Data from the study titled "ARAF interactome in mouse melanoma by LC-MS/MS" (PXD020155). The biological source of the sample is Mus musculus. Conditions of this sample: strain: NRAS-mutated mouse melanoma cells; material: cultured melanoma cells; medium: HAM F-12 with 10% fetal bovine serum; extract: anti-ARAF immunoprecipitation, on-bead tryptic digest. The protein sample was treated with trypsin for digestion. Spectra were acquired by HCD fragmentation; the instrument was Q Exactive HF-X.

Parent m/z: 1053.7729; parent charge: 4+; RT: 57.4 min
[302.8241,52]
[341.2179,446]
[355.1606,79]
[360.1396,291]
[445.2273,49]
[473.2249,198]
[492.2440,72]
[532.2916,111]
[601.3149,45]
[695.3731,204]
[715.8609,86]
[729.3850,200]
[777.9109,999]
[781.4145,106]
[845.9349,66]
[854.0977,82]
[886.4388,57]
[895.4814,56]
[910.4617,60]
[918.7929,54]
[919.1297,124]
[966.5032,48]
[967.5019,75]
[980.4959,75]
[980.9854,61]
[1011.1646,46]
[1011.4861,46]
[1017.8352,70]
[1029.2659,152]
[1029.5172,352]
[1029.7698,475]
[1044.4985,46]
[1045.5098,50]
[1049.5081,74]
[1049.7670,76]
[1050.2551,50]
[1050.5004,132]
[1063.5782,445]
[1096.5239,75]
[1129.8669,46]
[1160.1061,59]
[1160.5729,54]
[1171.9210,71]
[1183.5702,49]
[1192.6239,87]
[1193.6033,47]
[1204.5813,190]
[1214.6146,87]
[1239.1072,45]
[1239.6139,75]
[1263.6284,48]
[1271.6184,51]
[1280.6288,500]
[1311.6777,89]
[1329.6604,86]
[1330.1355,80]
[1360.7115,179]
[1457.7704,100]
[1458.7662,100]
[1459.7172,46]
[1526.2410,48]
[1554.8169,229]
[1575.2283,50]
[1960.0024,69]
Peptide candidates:
1. TEELKPQVEEKHLEELEEKS(ph)ATPPPAEPASLPQEPPK	55%
2. TEELKPQVEEKHLEELEEKSAT(ph)PPPAEPASLPQEPPK	40%
The site of the modification is ambiguous.
From protein: Ras GTPase-activating protein-binding protein 2 (G3bp2, P97379)
Organism: Mus musculus
Precursor neutral mass: 4211.062 Da
Annotated peaks for the leading candidate: 341.2179 -> y3; 355.1606 -> int(PQE); 360.1396 -> b3; 445.2273 -> a4; 473.2249 -> b4; 492.2440 -> int(PPPAE); 532.2916 -> y10 2+; 601.3149 -> b5; 695.3731 -> y6; 715.8609 -> b12-H2O 2+; 729.3850 -> y14 2+; 777.9109 -> y15 2+; 781.4145 -> b13 2+; 845.9349 -> b14 2+; 895.4814 -> y8; 910.4617 -> b15 2+; 1011.4861 -> y19 2+; 1029.2659 -> parent-H3PO4 4+; 1029.5172 -> parent-H3PO4 4+ iso1; 1029.7698 -> parent-H3PO4 4+ iso2; 1049.5081 -> parent-NH3 4+; 1049.7670 -> parent-NH3 4+ iso1; 1050.5004 -> b27 3+; 1063.5782 -> y10; 1096.5239 -> y29 3+; 1183.5702 -> b10; 1192.6239 -> y11; 1204.5813 -> y32 3+; 1280.6288 -> b22-H3PO4 2+; 1311.6777 -> b11; 1360.7115 -> y13; 1457.7704 -> y14; 1458.7662 -> y14 iso1; 1526.2410 -> b27-H3PO4 2+; 1554.8169 -> y15; 1575.2283 -> b27 2+